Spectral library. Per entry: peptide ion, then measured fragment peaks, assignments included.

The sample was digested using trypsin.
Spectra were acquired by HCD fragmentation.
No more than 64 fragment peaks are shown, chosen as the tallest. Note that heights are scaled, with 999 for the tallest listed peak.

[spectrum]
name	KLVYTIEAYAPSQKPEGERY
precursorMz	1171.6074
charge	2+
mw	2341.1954
| m/z (Th) | Abund | label |
| ---: | ---: | ---: |
| 183.1487 | 83 |  |
| 197.1647 | 30 |  |
| 214.1913 | 28 | a2 |
| 215.0654 | 55 |  |
| 224.1764 | 29 | b2-H2O |
| 242.1855 | 42 | b2 |
| 247.1439 | 62 |  |
| 313.2598 | 31 | a3 |
| 323.2440 | 111 | b3-H2O |
| 338.1802 | 66 | y2 |
| 341.2539 | 128 | b3 |
| 346.1755 | 35 | internal VYT-H2O |
| 364.1889 | 39 | internal VYT |
| 441.2452 | 37 | internal PSQK |
| 459.2605 | 50 |  |
| 476.3208 | 62 | a4 |
| 504.3173 | 129 | b4 |
| 524.2457 | 154 | y4 |
| 578.2844 | 32 |  |
| 587.3568 | 61 | b5-H2O |
| 605.3670 | 127 | b5 |
| 677.3526 | 29 |  |
| 690.4545 | 76 | a6 |
| 700.4374 | 95 | b6-H2O |
| 718.4479 | 167 | b6 |
| 750.3410 | 460 | y6 |
| 819.4918 | 28 | a7 |
| 829.4801 | 31 | b7-H2O |
| 847.4903 | 175 | b7 |
| 878.4391 | 97 | y7 |
| 879.4294 | 38 |  |
| 890.5206 | 34 |  |
| 900.5116 | 49 | b8-H2O |
| 918.5291 | 214 | b8 |
| 989.5540 | 31 |  |
| 1001.9810 | 28 |  |
| 1006.4984 | 28 | y8 |
| 1051.0195 | 27 | y18++ |
| 1053.5723 | 30 |  |
| 1063.5699 | 43 |  |
| 1081.5925 | 248 | b9 |
| 1093.5297 | 37 | y9 |
| 1134.6174 | 44 | b10-H2O |
| 1152.6270 | 332 | b10 |
| 1162.5947 | 41 | p-H2O++ |
| 1173.5383 | 44 |  |
| 1190.2628 | 34 |  |
| 1190.5781 | 999 | y10 |
| 1244.5865 | 28 | y11-NH3 |
| 1261.6146 | 592 | y11 |
| 1424.6788 | 464 | y12 |
| 1495.7180 | 439 | y13 |
| 1592.8644 | 52 | b14 |
| 1606.7137 | 31 |  |
| 1607.7258 | 49 | y14-NH3 |
| 1624.7551 | 531 | y14 |
| 1737.8445 | 227 | y15 |
| 1819.9713 | 33 |  |
| 1820.9006 | 32 |  |
| 1838.8975 | 246 | y16 |
| 1839.8777 | 211 |  |
| 2001.9580 | 155 | y17 |
| 2101.0054 | 33 | y18 |
| 2102.0261 | 49 | y18 M+1 |
Estimated confidence: firm

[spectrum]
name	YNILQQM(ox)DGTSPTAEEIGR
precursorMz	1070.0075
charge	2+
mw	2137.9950
| m/z (Th) | Abund | label |
| ---: | ---: | ---: |
| 175.1184 | 73 | y1 |
| 199.1796 | 33 | internal IL-CO |
| 200.1391 | 35 | internal NI-CO |
| 227.1751 | 35 | internal IL |
| 228.1336 | 46 | internal NI |
| 232.1399 | 313 | y2 |
| 233.0920 | 44 |  |
| 242.1491 | 83 | internal LQ |
| 250.1191 | 42 | a2 |
| 257.1233 | 47 | internal QQ |
| 261.0860 | 75 | b2-NH3 |
| 276.1005 | 25 | internal QM(ox) |
| 278.1130 | 999 | b2 |
| 301.2368 | 24 |  |
| 301.2740 | 25 |  |
| 341.2187 | 44 | internal NIL |
| 345.2230 | 162 | y3 |
| 346.1755 | 35 |  |
| 363.2025 | 28 | a3 |
| 370.2068 | 39 | internal LQQ |
| 387.1343 | 32 |  |
| 391.1964 | 535 | b3 |
| 459.2608 | 36 |  |
| 474.2667 | 190 | y4 |
| 476.2841 | 28 | a4 |
| 501.1728 | 23 |  |
| 504.2801 | 107 | b4 |
| 519.1827 | 28 | internal QQM(ox)D |
| 519.2566 | 48 |  |
| 603.3088 | 118 | y5 |
| 615.3138 | 36 | b5-NH3 |
| 632.3460 | 62 | b5 |
| 674.3475 | 106 | y6 |
| 743.3785 | 31 | b6-NH3 |
| 745.3447 | 24 |  |
| 760.3981 | 40 | b6 |
| 775.3941 | 42 | y7 |
| 809.3593 | 41 | y15-H2O++ |
| 872.4451 | 644 | y8 |
| 959.4760 | 361 | y9 |
| 1060.5308 | 102 | y10 |
| 1117.5454 | 367 | y11 |
| 1214.5364 | 27 |  |
| 1215.5396 | 28 | y12-NH3 |
| 1232.5725 | 284 | y12 |
| 1315.6127 | 127 | y13-CH4SO |
| 1379.6106 | 228 | y13 |
| 1425.6569 | 27 |  |
| 1426.6521 | 87 |  |
| 1427.6366 | 41 |  |
| 1443.6688 | 159 | y14-CH4SO |
| 1489.6536 | 32 | y14-H2O |
| 1490.6484 | 105 | y14-NH3 |
| 1507.6696 | 198 | y14 |
| 1536.6865 | 24 | b14 |
| 1553.6951 | 24 |  |
| 1554.7042 | 67 |  |
| 1571.7285 | 117 | y15-CH4SO |
| 1617.7114 | 25 | y15-H2O |
| 1618.7094 | 95 | y15-NH3 |
| 1635.7290 | 129 | y15 |
| 1684.7930 | 42 |  |
| 1748.8326 | 81 |  |
| 1749.8020 | 48 |  |
Estimated confidence: firm